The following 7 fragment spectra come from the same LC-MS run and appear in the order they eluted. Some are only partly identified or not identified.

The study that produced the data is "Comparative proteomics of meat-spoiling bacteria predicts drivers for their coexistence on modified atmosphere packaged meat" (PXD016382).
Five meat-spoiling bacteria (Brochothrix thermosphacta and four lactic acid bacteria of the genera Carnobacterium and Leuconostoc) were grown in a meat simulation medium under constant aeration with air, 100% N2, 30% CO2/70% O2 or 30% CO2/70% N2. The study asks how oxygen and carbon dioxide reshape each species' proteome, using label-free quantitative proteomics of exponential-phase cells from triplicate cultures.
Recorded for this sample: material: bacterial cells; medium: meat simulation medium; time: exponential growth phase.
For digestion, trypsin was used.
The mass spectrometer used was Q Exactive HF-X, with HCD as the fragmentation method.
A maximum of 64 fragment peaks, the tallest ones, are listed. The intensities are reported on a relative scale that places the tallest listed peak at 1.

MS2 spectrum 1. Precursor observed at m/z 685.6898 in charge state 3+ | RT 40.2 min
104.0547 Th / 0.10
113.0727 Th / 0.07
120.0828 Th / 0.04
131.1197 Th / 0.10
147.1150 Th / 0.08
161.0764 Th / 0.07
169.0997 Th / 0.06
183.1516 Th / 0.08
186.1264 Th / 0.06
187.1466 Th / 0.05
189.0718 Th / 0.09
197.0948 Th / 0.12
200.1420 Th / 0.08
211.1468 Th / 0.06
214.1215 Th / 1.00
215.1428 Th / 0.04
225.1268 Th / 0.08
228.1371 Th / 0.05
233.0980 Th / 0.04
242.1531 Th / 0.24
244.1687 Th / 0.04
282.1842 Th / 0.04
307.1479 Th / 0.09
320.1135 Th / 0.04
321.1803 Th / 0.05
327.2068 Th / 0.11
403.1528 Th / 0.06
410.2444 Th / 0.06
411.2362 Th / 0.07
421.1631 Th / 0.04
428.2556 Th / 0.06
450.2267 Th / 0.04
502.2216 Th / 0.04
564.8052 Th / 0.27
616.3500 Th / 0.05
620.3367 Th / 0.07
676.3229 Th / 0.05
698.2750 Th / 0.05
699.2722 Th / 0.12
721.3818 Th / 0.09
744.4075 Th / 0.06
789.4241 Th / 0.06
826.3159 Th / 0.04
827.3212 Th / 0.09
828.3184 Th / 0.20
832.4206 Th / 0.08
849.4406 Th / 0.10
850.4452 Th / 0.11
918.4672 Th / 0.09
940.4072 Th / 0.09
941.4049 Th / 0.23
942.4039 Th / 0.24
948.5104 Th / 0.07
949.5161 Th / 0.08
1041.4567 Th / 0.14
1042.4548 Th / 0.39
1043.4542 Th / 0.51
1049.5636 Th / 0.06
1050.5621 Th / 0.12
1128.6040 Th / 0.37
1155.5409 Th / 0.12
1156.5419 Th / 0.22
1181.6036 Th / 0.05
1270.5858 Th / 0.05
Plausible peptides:
  TALEHPNTVSNFQQEAIR (toss-up)
Matched peaks: 616.3500 (y5), 744.4075 (y6), 120.0828 (immonium F)

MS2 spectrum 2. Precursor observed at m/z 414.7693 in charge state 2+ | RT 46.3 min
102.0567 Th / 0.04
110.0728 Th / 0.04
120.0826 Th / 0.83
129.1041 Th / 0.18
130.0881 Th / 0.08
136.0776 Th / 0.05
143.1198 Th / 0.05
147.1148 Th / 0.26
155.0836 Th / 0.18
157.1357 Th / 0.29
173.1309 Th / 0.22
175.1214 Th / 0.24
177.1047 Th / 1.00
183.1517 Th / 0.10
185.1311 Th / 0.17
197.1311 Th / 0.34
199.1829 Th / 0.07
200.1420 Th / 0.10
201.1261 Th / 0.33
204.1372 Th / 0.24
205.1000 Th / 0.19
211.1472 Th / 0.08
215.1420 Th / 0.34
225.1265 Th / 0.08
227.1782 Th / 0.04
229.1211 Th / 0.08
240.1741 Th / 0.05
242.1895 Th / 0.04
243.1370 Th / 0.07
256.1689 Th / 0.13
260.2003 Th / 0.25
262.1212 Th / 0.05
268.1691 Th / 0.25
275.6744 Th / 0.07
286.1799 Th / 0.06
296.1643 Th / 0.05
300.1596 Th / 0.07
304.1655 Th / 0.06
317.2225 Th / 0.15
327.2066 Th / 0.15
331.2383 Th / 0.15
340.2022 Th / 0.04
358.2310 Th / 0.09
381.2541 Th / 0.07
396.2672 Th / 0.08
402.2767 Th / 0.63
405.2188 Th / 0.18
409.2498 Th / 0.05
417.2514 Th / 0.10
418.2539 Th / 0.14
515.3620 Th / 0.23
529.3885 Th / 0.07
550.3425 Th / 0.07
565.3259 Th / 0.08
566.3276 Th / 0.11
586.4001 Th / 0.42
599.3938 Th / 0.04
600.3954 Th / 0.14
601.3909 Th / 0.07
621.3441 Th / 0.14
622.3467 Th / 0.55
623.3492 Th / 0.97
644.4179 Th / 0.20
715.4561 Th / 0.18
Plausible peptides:
  ELAIAALK (near certain)
Matched peaks: 147.1148 (y1), 260.2003 (y2), 331.2383 (y3), 402.2767 (y4), 515.3620 (y5), 586.4001 (y6), 243.1370 (b2), 129.1041 (y1-H2O), 130.0881 (y1-NH3), 242.1895 (y2-H2O), 225.1265 (b2-H2O), 296.1643 (b3-H2O), 409.2498 (b4-H2O), 102.0567 (a1), 215.1420 (a2), 286.1799 (a3), 256.1689 (AIA internal), 327.2066 (AIAA internal)

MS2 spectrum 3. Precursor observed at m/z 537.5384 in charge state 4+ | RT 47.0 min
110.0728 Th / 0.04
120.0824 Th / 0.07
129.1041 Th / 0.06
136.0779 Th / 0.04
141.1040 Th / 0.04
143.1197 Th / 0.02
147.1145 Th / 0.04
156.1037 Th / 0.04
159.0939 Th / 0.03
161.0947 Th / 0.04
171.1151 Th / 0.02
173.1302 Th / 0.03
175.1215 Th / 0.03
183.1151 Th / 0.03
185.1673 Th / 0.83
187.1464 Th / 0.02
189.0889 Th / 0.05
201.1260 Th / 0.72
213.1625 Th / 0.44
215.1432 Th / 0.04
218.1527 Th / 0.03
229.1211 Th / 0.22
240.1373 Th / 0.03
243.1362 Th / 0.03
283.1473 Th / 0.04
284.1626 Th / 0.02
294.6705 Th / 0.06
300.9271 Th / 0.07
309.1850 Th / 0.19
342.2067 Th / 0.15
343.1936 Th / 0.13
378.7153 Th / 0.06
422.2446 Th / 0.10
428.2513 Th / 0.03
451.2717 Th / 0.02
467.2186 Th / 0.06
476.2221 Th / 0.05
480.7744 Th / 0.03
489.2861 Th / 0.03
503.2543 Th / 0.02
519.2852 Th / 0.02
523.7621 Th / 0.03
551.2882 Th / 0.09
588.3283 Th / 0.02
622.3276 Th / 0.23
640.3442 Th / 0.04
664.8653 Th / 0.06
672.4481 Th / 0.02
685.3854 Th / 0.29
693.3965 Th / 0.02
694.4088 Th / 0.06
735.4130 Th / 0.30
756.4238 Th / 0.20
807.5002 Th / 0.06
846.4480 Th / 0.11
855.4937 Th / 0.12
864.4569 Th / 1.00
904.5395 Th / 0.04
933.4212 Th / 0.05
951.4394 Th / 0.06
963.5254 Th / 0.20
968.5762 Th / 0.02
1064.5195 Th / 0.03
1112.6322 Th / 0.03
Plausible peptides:
  DILGDHANQAGSLVAPHYLR (near certain)
Matched peaks: 175.1215 (y1), 451.2717 (y3), 588.3283 (y4), 294.6705 (y4(2+)), 685.3854 (y5), 343.1936 (y5(2+)), 756.4238 (y6), 378.7153 (y6(2+)), 855.4937 (y7), 428.2513 (y7(2+)), 968.5762 (y8), 1112.6322 (y10), 640.3442 (y18(3+)), 229.1211 (b2), 342.2067 (b3), 201.1260 (a2), 110.0728 (immonium H), 136.0779 (immonium Y)

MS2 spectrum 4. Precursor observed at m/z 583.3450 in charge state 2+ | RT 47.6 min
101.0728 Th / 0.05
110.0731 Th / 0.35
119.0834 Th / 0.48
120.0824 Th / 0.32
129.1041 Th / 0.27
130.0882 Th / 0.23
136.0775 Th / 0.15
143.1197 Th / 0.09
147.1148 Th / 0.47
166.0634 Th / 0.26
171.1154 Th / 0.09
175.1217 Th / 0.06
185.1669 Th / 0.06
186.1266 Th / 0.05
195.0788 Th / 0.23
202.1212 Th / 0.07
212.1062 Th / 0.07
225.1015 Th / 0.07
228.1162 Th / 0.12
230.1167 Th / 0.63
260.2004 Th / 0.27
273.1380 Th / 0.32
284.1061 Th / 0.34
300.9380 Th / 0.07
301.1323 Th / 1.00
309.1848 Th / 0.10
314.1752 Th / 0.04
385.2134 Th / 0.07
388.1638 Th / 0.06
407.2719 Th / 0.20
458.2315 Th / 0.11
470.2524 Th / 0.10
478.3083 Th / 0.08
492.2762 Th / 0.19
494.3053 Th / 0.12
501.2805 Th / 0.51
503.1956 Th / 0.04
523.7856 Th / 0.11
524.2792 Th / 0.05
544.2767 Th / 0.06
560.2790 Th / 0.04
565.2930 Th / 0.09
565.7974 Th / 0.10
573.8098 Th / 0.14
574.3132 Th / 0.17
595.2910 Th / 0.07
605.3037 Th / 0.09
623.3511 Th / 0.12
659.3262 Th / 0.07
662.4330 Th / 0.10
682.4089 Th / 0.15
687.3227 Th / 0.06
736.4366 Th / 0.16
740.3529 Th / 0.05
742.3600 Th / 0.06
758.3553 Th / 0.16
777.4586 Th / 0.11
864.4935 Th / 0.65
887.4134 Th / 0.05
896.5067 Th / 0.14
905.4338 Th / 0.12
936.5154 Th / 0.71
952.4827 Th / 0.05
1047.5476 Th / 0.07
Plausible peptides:
  GLVDVVIGTHR (very likely)
Matched peaks: 175.1217 (y1), 470.2524 (y4), 682.4089 (y6), 896.5067 (y8), 171.1154 (b2), 385.2134 (b4), 143.1197 (a2), 110.0731 (immonium H)
Probably mixed in: YHSDLAAFLK/2 at m/z 582.81, with 147.1148 (y1), 260.2004 (y2), 301.1323 (b2), 388.1638 (b3), 407.2719 (y3), 478.3083 (y4), 503.1956 (b4), 662.4330 (y6), 687.3227 (b6), 758.3553 (b7), 777.4586 (y7), 864.4935 (y8), 905.4338 (b8)

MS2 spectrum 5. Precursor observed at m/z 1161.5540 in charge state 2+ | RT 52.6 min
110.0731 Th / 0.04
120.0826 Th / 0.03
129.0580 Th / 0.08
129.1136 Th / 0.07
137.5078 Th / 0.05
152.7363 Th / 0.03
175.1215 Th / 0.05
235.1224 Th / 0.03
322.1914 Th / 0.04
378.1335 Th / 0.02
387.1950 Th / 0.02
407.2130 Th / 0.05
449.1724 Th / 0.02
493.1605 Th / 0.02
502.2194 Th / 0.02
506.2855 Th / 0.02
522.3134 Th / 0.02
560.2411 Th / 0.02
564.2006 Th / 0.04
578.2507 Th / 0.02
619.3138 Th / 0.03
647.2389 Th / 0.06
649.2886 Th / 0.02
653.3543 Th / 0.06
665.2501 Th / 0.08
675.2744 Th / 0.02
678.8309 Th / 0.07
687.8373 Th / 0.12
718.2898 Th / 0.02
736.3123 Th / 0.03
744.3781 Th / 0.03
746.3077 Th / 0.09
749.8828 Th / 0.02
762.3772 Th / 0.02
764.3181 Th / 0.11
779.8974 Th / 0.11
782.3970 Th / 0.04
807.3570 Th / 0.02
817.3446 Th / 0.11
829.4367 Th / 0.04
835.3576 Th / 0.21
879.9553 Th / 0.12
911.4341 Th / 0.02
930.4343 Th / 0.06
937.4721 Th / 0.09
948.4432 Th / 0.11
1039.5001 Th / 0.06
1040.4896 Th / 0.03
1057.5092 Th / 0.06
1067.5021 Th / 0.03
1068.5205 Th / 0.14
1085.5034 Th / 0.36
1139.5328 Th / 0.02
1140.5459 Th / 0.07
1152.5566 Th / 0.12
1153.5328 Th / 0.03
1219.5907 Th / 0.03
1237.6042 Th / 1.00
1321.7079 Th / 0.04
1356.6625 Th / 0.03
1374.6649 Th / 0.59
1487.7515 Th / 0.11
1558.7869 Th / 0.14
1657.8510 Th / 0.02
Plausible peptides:
  ADFDDTVAIHPTGAEEFVTMR (near certain)
Matched peaks: 175.1215 (y1), 407.2130 (y3), 506.2855 (y4), 653.3543 (y5), 782.3970 (y6), 911.4341 (y7), 1039.5001 (y9), 1140.5459 (y10), 1237.6042 (y11), 1374.6649 (y12), 687.8373 (y12(2+)), 1487.7515 (y13), 744.3781 (y13(2+)), 1558.7869 (y14), 779.8974 (y14(2+)), 1657.8510 (y15), 829.4367 (y15(2+)), 879.9553 (y16(2+)), 937.4721 (y17(2+)), 1068.5205 (y19(2+)), 449.1724 (b4), 564.2006 (b5), 665.2501 (b6), 764.3181 (b7), 835.3576 (b8), 948.4432 (b9), 1085.5034 (b10), 1219.5907 (y11-H2O), 1356.6625 (y12-H2O), 678.8309 (y12-H2O(2+)), 647.2389 (b6-H2O), 746.3077 (b7-H2O), 817.3446 (b8-H2O), 930.4343 (b9-H2O), 1067.5021 (b10-H2O), 807.3570 (a8), 1057.5092 (a10), 1152.5566 (precursor-H2O(2+)), 235.1224 (HP internal), 322.1914 (AIH internal), 378.1335 (DFD internal), 387.1950 (DTVA internal), 493.1605 (DFDD internal), 110.0731 (immonium H), 120.0826 (immonium F), 129.1136 (immonium R)

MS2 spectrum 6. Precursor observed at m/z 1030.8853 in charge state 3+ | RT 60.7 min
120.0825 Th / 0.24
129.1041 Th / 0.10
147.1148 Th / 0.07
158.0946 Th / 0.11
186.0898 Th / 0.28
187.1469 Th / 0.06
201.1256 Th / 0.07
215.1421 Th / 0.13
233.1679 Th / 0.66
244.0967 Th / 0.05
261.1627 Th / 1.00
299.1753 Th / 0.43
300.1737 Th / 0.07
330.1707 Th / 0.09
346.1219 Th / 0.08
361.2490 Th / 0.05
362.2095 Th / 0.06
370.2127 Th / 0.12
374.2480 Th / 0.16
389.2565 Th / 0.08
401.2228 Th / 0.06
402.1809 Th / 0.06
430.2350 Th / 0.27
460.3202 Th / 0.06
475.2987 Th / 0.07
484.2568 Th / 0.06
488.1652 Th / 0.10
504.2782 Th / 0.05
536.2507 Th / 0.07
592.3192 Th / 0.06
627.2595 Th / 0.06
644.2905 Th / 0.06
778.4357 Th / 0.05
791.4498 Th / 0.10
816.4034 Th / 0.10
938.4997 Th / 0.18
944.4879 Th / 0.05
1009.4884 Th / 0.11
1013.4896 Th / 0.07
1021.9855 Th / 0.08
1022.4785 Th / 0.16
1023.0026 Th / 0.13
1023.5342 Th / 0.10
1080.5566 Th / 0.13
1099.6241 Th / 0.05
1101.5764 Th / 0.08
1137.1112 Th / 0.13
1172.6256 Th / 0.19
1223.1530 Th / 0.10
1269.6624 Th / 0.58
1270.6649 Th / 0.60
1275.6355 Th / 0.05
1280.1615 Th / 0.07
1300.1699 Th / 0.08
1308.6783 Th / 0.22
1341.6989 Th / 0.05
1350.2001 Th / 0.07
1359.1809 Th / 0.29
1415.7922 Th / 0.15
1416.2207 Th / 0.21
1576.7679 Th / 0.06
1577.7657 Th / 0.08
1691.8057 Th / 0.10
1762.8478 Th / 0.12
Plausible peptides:
  IFITGNTAIDALQETVKEEYQHEVLTK (very likely)
Matched peaks: 147.1148 (y1), 361.2490 (y3), 460.3202 (y4), 1275.6355 (y10), 1080.5566 (y18(2+)), 1137.1112 (y19(2+)), 1172.6256 (y20(2+)), 1223.1530 (y21(2+)), 1280.1615 (y22(2+)), 1308.6783 (y23(2+)), 261.1627 (b2), 374.2480 (b3), 475.2987 (b4), 129.1041 (y1-H2O), 1300.1699 (y23-NH3(2+)), 1350.2001 (y24-H2O(2+)), 233.1679 (a2), 330.1707 (ETV internal), 362.2095 (FIT internal), 120.0825 (immonium F)

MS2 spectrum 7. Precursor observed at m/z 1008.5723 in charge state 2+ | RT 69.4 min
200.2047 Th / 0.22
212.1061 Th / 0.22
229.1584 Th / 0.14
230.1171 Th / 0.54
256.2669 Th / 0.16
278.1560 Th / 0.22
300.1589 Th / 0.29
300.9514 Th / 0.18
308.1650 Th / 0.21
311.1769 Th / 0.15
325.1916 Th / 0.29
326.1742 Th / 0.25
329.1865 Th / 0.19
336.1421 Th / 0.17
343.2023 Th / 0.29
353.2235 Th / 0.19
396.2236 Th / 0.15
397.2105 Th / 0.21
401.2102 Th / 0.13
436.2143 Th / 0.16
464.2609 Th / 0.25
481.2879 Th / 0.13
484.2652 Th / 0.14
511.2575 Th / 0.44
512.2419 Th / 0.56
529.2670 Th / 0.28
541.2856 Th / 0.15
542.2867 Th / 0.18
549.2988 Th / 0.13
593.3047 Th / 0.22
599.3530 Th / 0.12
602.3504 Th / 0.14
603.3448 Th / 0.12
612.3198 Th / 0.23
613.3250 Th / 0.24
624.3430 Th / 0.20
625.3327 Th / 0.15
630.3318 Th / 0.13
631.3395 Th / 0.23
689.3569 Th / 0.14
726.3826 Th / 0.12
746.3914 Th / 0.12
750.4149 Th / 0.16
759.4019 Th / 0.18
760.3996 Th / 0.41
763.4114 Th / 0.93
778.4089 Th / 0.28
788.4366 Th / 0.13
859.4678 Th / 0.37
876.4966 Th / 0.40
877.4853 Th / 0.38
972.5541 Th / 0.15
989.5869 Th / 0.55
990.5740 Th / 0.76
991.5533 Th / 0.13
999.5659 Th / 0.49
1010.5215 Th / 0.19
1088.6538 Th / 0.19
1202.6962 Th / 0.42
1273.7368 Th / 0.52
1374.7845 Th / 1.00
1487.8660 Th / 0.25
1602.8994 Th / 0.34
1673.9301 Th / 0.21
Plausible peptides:
  QTLADITANVLIGLESVMK (near certain)
Matched peaks: 278.1560 (y2), 464.2609 (y4), 593.3047 (y5), 763.4114 (y7), 876.4966 (y8), 989.5869 (y9), 1088.6538 (y10), 1202.6962 (y11), 1273.7368 (y12), 1374.7845 (y13), 1487.8660 (y14), 1602.8994 (y15), 1673.9301 (y16), 230.1171 (b2), 343.2023 (b3), 529.2670 (b5), 689.3569 (y6-NH3), 746.3914 (y7-NH3), 859.4678 (y8-NH3), 972.5541 (y9-NH3), 212.1061 (b2-H2O), 325.1916 (b3-H2O), 326.1742 (b3-NH3), 397.2105 (b4-NH3), 511.2575 (b5-H2O), 512.2419 (b5-NH3), 624.3430 (b6-H2O), 625.3327 (b6-NH3), 726.3826 (b7-NH3), 1010.5215 (b10-NH3), 999.5659 (precursor-H2O(2+)), 300.1589 (LAD internal), 401.2102 (TLAD internal)